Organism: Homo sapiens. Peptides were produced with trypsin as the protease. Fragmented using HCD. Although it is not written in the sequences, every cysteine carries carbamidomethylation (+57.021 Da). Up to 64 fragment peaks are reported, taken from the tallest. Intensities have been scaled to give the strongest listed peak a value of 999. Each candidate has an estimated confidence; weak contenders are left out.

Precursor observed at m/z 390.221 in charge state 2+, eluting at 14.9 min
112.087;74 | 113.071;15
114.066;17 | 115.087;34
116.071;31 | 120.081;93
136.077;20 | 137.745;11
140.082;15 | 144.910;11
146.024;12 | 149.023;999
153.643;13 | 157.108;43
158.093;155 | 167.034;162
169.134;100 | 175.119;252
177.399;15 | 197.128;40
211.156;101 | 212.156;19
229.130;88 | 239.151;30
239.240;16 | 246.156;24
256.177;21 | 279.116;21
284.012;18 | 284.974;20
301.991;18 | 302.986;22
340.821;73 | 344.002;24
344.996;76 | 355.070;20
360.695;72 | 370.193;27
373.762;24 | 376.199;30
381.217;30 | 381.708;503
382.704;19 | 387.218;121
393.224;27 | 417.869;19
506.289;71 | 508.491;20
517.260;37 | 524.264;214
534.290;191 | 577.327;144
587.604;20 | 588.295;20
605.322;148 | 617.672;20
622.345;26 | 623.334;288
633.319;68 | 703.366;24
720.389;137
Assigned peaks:
imm. R-NH3	112.087
imm. F	120.081
y1-H2O	157.108
y1-NH3	158.093
y1	175.119
y2-NH3	229.130
b2-NH3	239.151
y2	246.156
b2	256.177
internal MF	279.116
b3-NH3	370.193
y3-NH3	376.199
prec-H2O(2+)	381.217
prec-NH3(2+)	381.708
b3	387.218
y3	393.224
a4	506.289
b4-NH3	517.260
y4	524.264
b4	534.290
a5	577.327
b5-NH3	588.295
b5	605.322
y5	623.334
Proposed peptides: {"RVMFAR": "almost certain"}
PTMs: none; Chemical formula: C34H58N12O7S; Theoretical neutral mass: 778.4272 Da; Explained intensity: 53%; Protein match: RNA-binding protein 6 (RBM6, P78332); Organism: Homo sapiens; Precursor neutral mass: 778.427 Da; Stretches of unproven order: none